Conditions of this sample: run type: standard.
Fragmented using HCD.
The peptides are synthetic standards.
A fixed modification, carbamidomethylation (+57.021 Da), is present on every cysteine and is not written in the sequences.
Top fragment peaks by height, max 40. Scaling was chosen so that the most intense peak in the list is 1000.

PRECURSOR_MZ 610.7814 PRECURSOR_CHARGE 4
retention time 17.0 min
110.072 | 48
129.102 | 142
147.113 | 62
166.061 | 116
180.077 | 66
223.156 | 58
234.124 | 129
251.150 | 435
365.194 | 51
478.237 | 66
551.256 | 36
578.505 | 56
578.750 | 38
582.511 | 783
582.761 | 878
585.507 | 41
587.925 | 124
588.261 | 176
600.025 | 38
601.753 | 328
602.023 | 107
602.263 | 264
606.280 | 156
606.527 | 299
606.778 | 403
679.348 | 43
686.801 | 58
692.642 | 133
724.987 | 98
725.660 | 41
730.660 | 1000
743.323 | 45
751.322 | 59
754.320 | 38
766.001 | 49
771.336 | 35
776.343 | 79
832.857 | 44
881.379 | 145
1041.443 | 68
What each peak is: 147.11: y1, 478.24: y8(2+), 686.80: y11(2+), 751.32: y12(2+), 832.86: y13(2+), 881.38: y14(2+), 587.93: y14(3+), 692.64: y17(3+), 730.66: y18(3+), 776.34: y19(3+), 582.51: y19(4+), 251.15: b2, 365.19: b3, 551.26: b5, 679.35: b6, 743.32: b12(2+), 129.10: y1-18, 223.16: a2, 606.28: p-18(4+), 606.53: p-17(4+), 110.07: H immonium, 582.76: y19(4+)+i, 588.26: y14(3+)+i, 606.78: p-17(4+)+i
Plausible peptides:
* IHNGEKPYECQECGKTFSQK - high
Modified residues: only the fixed ones
Bond coverage: 10 of 19
Neutral mass: 2439.096 Da
Stretches of unproven order: G4-E5, C10-E12, C13-Q19